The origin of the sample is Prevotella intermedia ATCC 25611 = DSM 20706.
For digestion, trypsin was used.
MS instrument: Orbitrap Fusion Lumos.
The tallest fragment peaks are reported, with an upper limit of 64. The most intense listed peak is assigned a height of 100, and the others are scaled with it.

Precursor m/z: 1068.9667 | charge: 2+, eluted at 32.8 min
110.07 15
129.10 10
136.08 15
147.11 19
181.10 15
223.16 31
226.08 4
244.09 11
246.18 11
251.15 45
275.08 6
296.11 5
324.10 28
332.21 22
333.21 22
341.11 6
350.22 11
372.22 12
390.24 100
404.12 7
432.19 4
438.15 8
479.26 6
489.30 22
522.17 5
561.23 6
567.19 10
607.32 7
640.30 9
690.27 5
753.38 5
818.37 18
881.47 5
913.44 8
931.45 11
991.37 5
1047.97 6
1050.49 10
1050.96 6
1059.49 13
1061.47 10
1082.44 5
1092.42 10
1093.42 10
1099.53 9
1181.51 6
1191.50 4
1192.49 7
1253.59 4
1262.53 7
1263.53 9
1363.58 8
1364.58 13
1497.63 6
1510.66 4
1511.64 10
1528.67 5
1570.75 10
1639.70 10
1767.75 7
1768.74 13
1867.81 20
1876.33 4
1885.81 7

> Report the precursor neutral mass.
2135.919 Da, found by subtracting 1.00728 from the m/z and multiplying the difference by 2.

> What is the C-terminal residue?
Residue: lysine (K).

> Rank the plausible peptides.
YC[Carbamidomethyl]NEPGYNEEKLC[Trioxidation]VGSVK
Posterior probability: 0.90

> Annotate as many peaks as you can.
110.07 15 ?
129.10 10 y1-H2O+
136.08 15 imm Y
147.11 19 y1+
181.10 15 ?
223.16 31 ?
226.08 4 ?
244.09 11 ?
246.18 11 y2+
251.15 45 ?
275.08 6 ?
296.11 5 a2+
324.10 28 b2+
332.21 22 ?
333.21 22 y3+
341.11 6 ?
350.22 11 ?
372.22 12 y4-H2O+
390.24 100 y4+
404.12 7 int(C[Carbamidomethyl]NE)
432.19 4 int(PGYN)
438.15 8 b3+
479.26 6 ?
489.30 22 y5+
522.17 5 ?
561.23 6 int(PGYNE)
567.19 10 b4+
607.32 7 ?
640.30 9 y6+
690.27 5 int(PGYNEE)
753.38 5 y7+
818.37 18 ?
881.47 5 y8+
913.44 8 ?
931.45 11 ?
991.37 5 ?
1047.97 6 ?
1050.49 10 ?
1050.96 6 ?
1059.49 13 ?
1061.47 10 ?
1082.44 5 ?
1092.42 10 ?
1093.42 10 ?
1099.53 9 ?
1181.51 6 ?
1191.50 4 ?
1192.49 7 ?
1253.59 4 ?
1262.53 7 ?
1263.53 9 ?
1363.58 8 ?
1364.58 13 ?
1497.63 6 b12+
1510.66 4 ?
1511.64 10 ?
1528.67 5 ?
1570.75 10 y14+
1639.70 10 ?
1767.75 7 ?
1768.74 13 ?
1867.81 20 ?
1876.33 4 ?
1885.81 7 ?

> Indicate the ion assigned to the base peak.
The signal at m/z 390.24 is annotated y4+: the last 4 residues (GSVK), charge 1+.

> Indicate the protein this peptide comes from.
Peptidase M6 (CUB97_03000, A0A2M8M7Z6), residues 178 to 195; number of other genes with the same peptide: 5.

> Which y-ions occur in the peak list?
y1, y2, y3, y4, y5, y6, y7, y8 and y14.

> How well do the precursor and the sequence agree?
Error in ppm: +2.3 (calculated m/z 1068.9643).